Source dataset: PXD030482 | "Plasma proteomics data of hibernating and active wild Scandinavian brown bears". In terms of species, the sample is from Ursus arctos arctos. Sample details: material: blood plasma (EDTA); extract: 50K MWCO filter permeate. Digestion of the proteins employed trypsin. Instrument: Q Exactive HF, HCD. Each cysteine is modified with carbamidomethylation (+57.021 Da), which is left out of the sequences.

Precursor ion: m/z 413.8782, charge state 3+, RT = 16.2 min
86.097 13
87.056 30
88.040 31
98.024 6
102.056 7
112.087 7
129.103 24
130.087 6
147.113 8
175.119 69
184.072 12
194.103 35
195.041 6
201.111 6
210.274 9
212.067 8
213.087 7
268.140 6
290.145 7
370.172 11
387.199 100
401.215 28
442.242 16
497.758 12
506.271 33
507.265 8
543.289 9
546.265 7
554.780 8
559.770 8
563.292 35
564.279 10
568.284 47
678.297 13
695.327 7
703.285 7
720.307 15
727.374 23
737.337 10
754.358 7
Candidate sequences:
  NNNRPSGIPDR, 0.99
PTMs: none | Formula: C49H82N20O18 | Precursor error: +0.9 ppm | Neutral mass: 1238.613 Da | Specificity: one end was not made by the enzyme | Residues the ladder does not order: N3-I8
Ion assignments: y1 at 175.119 | y2 at 290.145 | y3 at 387.199 | y3^2 at 194.103 | y9^2 at 506.271 | y10^2 at 563.292 | y3-17 at 370.172 | y9-17^2 at 497.758 | y10-17^2 at 554.780 | b2-17 at 212.067 | a1 at 87.056 | internal-PD at 213.087 | imm. L/I at 86.097 | imm. D at 88.040 | imm. R-17 at 112.087